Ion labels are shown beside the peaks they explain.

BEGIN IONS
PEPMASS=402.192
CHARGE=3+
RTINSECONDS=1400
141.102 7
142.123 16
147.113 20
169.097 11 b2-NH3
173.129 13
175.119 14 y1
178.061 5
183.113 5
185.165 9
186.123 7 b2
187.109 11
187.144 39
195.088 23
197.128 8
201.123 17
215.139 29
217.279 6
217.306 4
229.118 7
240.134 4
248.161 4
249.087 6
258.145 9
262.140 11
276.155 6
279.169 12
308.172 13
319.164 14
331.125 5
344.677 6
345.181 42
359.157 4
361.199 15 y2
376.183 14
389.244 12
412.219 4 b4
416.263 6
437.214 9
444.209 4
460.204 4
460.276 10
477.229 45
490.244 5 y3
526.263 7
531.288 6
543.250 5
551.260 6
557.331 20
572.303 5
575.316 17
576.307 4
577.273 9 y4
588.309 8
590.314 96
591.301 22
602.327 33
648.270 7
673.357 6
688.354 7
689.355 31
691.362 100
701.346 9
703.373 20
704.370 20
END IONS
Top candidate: KGPETDSEWR
P(correct): 90%
Formula: C51H77N15O19
Backbone bonds with an ion: 6 of 9
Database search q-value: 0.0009
Taxon: Bos taurus
Measured neutral mass: 1203.554 Da
Order not shown by the fragments: K1-G2, P3-E4, T5-D6

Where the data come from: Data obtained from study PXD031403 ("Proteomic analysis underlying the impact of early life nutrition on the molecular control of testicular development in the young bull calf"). Taxonomy: Bos taurus. Testis tissue homogenized, digested with PreOmics iST kit; label-free DDA on Q Exactive HF-X with M-Class UPLC, C18 column, 85 min gradient. Experimental condition: material: testes parenchyma. The proteins were cleaved with trypsin. The data were collected using HCD fragmentation.